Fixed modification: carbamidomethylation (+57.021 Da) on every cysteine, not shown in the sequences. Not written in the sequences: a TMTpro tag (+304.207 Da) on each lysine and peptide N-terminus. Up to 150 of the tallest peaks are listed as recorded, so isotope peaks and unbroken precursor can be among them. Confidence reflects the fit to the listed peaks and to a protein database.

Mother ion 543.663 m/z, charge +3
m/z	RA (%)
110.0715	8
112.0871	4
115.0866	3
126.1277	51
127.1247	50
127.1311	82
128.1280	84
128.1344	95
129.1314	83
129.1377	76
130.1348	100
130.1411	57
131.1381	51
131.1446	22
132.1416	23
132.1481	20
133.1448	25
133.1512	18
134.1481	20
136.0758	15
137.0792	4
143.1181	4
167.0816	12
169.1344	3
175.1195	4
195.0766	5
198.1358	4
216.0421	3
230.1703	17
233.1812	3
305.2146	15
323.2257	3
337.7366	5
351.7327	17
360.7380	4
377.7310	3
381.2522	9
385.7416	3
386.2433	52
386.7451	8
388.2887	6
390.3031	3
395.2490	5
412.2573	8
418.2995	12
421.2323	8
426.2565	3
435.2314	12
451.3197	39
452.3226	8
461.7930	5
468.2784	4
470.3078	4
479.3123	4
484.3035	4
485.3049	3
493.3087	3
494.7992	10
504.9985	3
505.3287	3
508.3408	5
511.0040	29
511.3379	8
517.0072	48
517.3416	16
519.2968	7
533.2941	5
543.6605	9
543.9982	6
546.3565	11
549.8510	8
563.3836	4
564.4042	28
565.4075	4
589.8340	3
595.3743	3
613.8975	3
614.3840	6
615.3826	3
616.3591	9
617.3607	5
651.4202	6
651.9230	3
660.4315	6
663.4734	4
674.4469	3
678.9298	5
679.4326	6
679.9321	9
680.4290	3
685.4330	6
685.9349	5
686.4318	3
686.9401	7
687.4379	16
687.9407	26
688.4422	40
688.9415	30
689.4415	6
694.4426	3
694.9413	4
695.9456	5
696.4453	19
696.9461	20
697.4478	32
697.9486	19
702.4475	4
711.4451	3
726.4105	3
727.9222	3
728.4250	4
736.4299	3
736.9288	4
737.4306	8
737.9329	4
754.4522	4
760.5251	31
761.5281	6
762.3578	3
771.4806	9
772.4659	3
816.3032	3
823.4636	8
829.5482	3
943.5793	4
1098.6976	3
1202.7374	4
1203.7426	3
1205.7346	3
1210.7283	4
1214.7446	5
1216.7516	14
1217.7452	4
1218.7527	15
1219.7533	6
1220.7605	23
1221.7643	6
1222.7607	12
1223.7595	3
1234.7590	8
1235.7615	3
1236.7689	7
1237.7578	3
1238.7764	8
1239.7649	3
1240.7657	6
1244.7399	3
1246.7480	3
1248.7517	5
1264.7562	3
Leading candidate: LQRS[+79.9663]PVLK
Estimated probability: 99%
Also possible: none found
Modified residues: phosphorylation on S4; Theoretical neutral mass: 1627.9672 Da; Matched intensity: 60%; Backbone bonds with an ion: 7 of 7; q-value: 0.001; Protein match: Capping protein, Arp2/3 and myosin-I linker protein 2 (CARMIL2, Q6F5E8)
Fragment assignments: 112.09 (Imm-R-NH3), 126.13 (reporter), 127.12 (reporter), 127.13 (reporter), 128.13 (reporter), 128.13 (reporter), 129.13 (reporter), 129.14 (reporter), 130.13 (reporter), 130.14 (reporter), 131.14 (reporter), 131.14 (reporter), 132.14 (reporter), 132.15 (reporter), 133.14 (reporter), 133.15 (reporter), 134.15 (reporter), 305.21 (cleaved tag), 351.73 (b3++), 386.24 (b4-H3PO4++), 386.75 (b4-H3PO4++ iso1), 390.30 (a1), 418.30 (b1), 435.23 (b4++), 451.32 (y1), 452.32 (y1 iso1), 484.30 (b6-H3PO4++), 511.00 (p-H3PO4+++), 511.34 (p-H3PO4+++ iso1), 533.29 (b6++), 543.66 (p+++), 544.00 (p+++ iso1), 546.36 (b2), 564.40 (y2), 565.41 (y2 iso1), 589.83 (b7++), 663.47 (y3), 685.43 (b3-NH3), 686.43 (b3-NH3 iso1), 760.53 (y4), 761.53 (y4 iso1), 771.48 (b4-H3PO4), 829.55 (y5-H3PO4)

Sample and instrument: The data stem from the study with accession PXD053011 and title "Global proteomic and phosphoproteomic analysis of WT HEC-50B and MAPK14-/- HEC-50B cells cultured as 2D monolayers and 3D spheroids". The analysed material came from Homo sapiens. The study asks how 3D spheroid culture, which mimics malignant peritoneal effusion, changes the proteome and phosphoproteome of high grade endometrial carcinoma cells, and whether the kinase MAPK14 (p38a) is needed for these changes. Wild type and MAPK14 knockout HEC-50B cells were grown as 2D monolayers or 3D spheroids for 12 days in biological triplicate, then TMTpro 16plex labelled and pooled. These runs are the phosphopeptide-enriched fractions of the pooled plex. Recorded for this sample: strain: HEC-50B; material: cells; time: 12 days culture; extract: phosphopeptides (Fe-NTA enrichment); mixed conditions: wild type and MAPK14 knockout, 2D monolayer and 3D spheroid; fraction: 2. Proteins were cut into peptides with trypsin. Run on Orbitrap Exploris 480, fragmented with HCD.